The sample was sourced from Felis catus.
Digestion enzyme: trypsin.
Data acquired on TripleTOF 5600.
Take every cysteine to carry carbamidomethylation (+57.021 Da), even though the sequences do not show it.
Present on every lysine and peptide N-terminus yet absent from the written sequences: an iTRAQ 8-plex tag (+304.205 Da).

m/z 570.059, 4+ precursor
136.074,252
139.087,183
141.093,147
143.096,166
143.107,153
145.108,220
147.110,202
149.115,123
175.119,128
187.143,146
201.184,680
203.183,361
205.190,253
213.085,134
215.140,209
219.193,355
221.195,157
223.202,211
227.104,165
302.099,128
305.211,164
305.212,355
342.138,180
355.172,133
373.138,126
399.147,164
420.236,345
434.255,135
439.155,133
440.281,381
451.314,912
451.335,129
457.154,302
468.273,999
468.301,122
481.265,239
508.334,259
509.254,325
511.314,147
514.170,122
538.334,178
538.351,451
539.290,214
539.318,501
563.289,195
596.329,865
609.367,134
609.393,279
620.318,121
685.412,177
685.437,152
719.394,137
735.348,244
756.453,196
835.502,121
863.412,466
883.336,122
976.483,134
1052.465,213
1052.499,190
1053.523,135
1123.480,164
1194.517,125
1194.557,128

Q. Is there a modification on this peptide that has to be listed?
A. No, none.

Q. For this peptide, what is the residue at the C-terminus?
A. Residue: lysine (K).

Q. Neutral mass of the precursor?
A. M = (m/z − 1.00728) × 4 = 2276.207 Da.

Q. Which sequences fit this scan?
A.
1) YAGPEDDAAITLAFSK: secure, 99%

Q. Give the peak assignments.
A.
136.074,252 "immonium Y"
139.087,183 "n/a"
141.093,147 "n/a"
143.096,166 "n/a"
143.107,153 "n/a"
145.108,220 "n/a"
147.110,202 "n/a"
149.115,123 "n/a"
175.119,128 "n/a"
187.143,146 "n/a"
201.184,680 "n/a"
203.183,361 "n/a"
205.190,253 "n/a"
213.085,134 "n/a"
215.140,209 "n/a"
219.193,355 "n/a"
221.195,157 "n/a"
223.202,211 "n/a"
227.104,165 "n/a"
302.099,128 "int(DDA)"
305.211,164 "cleaved tag"
305.212,355 "n/a"
342.138,180 "n/a"
355.172,133 "n/a"
373.138,126 "n/a"
399.147,164 "int(GPED)"
420.236,345 "n/a"
434.255,135 "n/a"
439.155,133 "n/a"
440.281,381 "a1"
451.314,912 "y1"
451.335,129 "n/a"
457.154,302 "int(PEDD)"
468.273,999 "b1"
468.301,122 "n/a"
481.265,239 "n/a"
508.334,259 "n/a"
509.254,325 "n/a"
511.314,147 "a2"
514.170,122 "n/a"
538.334,178 "n/a"
538.351,451 "y2"
539.290,214 "n/a"
539.318,501 "b2"
563.289,195 "n/a"
596.329,865 "b3"
609.367,134 "n/a"
609.393,279 "n/a"
620.318,121 "n/a"
685.412,177 "y3"
685.437,152 "n/a"
719.394,137 "y11-H2O^2"
735.348,244 "n/a"
756.453,196 "y4"
835.502,121 "n/a"
863.412,466 "n/a"
883.336,122 "n/a"
976.483,134 "n/a"
1052.465,213 "n/a"
1052.499,190 "b7"
1053.523,135 "n/a"
1123.480,164 "n/a"
1194.517,125 "n/a"
1194.557,128 "b9"

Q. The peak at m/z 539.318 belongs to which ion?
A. The ion at m/z 539.318 is b2, corresponding to the first 2 residues (YA), charge 1+.